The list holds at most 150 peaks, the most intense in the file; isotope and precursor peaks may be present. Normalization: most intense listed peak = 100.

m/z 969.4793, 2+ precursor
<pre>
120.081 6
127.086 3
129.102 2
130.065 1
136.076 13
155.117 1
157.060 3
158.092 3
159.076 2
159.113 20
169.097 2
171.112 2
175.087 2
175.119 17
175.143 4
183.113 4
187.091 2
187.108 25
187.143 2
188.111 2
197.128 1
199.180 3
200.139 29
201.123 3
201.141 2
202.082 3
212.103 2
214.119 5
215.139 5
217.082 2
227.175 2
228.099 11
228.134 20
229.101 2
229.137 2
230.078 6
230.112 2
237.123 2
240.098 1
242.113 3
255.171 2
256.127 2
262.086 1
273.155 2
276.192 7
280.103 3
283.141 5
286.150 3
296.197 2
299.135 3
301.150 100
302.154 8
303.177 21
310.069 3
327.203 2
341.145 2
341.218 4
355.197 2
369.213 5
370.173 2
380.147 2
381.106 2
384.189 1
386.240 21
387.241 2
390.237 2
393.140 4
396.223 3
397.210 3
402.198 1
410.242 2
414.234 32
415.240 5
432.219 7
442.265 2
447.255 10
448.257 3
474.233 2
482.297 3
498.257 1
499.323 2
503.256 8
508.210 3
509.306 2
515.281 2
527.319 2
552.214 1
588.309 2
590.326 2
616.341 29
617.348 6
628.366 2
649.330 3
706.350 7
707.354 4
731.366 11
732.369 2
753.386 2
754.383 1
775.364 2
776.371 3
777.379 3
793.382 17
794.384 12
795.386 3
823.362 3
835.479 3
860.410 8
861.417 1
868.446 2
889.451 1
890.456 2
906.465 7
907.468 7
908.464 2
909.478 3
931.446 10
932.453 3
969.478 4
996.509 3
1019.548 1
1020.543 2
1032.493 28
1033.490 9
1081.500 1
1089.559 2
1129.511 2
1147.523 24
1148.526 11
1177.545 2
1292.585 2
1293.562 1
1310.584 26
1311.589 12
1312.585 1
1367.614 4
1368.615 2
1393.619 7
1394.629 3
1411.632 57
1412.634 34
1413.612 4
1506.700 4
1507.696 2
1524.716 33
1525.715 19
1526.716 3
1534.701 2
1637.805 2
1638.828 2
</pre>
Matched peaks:
ion	m/z
y1	175.119
y2	303.177
y3	432.219
y4	503.256
y5	616.341
y6	731.366
y7	860.410
y8	931.446
y9	1032.493
y10	1147.523
y11	1310.584
y12	1411.632
y13	1524.716
y14	1637.805
b2	187.108
b3	301.150
b4	414.234
b5	527.319
b6	628.366
y1-NH3	158.092
y2-NH3	286.150
y10-H2O	1129.511
y11-H2O	1292.585
y11-NH3	1293.562
y12-H2O	1393.619
y13-H2O	1506.700
b2-H2O	169.097
b3-H2O	283.141
b4-H2O	396.223
b4-NH3	397.210
b5-H2O	509.306
a2	159.113
a3	273.155
a4	386.240
a5	499.323
precursor++	969.478
int. IT-CO	187.143
int. IT-H2O	197.128
int. II-CO	199.180
int. NI-CO	200.139
int. VN	214.119
int. IT	215.139
int. DT	217.082
int. II	227.175
int. NI	228.134
int. VNI	327.203
int. NII	341.218
int. TYD	380.147
int. NIIT	442.265
immonium Y	136.076
b2 iso1	188.111
int. NI-CO iso1	201.141
int. NI iso1	229.137
b3 iso1	302.154
a4 iso1	387.241
b4 iso1	415.240
y5 iso1	617.348
y6 iso1	732.369
y7 iso1	861.417
y8 iso1	932.453
y9 iso1	1033.490
y10 iso1	1148.526
y11 iso1	1311.589
y11 iso2	1312.585
y12-H2O iso1	1394.629
y12 iso1	1412.634
y13-H2O iso1	1507.696
y13 iso1	1525.715
y13 iso2	1526.716
Suggested sequence: SVNIITYDTAEDLAEQR (very strong)
Modifications: none
Monoisotopic mass: 1936.9378 Da
Precursor mass error: +3.2 ppm
Intensity explained: 74%
Bonds covered: 15 of 16
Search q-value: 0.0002
Organism: Salpingoeca rosetta
Order not shown by the fragments: S1-V2

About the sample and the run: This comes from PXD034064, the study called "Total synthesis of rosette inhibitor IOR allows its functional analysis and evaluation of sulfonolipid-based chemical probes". Digestion enzyme: trypsin.